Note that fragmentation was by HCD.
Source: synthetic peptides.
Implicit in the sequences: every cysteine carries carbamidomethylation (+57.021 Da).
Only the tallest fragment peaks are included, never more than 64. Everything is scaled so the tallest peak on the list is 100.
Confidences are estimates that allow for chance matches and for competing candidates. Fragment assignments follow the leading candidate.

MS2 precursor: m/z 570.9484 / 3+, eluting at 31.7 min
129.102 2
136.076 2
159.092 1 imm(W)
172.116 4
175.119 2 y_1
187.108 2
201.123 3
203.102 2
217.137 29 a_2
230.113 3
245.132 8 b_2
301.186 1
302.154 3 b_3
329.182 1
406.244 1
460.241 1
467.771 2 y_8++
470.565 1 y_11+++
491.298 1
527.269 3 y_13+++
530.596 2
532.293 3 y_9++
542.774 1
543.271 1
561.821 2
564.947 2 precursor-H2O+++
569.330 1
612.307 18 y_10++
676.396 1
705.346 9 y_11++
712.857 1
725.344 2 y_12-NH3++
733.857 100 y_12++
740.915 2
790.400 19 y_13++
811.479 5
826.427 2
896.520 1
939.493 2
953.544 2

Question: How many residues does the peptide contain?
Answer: Peptide length = 14 residues.

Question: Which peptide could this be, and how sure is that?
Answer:
1) MLGWCEAIARNPHR | 0.99